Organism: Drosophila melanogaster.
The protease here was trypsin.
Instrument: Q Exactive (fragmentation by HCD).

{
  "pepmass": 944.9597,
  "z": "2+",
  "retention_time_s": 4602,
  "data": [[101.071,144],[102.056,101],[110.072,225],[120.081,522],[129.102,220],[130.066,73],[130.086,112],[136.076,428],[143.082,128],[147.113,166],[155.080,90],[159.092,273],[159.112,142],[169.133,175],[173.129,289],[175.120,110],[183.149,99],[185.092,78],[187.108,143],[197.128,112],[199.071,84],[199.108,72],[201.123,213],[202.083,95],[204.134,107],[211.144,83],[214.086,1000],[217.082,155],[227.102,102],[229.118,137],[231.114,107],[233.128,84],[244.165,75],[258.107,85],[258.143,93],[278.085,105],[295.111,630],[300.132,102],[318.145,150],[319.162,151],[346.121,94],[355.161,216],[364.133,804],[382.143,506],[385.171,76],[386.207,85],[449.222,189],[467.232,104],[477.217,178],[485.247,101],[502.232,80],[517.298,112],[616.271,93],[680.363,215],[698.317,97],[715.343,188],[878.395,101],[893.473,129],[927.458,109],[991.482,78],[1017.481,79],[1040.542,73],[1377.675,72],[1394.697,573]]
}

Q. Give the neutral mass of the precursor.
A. The calculation (m/z − 1.00728) × 2 returns 1887.905 Da.

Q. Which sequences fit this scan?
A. FM[Oxidation]SIPEQFNVYLEQK
Certainty: 99%

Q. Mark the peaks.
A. 101.07 is Q immonium; 102.06 is E immonium; 120.08 is F immonium; 129.10 is y1-H2O; 130.09 is y1-NH3; 136.08 is Y immonium; 147.11 is y1; 173.13 is SI-CO internal; 183.15 is IP-CO internal; 199.11 is PE-CO internal; 201.12 is SI internal; 211.14 is IP internal; 227.10 is PE internal; 231.11 is b2-CH4SO; 258.11 is EQ internal; 258.14 is y2-NH3; 295.11 is b2; 318.15 is b3-CH4SO; 355.16 is PEQ internal; 364.13 is b3-H2O; 382.14 is b3; 386.21 is y3-H2O; 477.22 is b4-H2O; 502.23 is PEQF internal; 517.30 is y4; 616.27 is PEQFN internal; 680.36 is y5; 715.34 is PEQFNV internal; 893.47 is y7; 1040.54 is y8; 1377.68 is y11-NH3; 1394.70 is y11

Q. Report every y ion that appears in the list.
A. y1, y4, y5, y7, y8 and y11.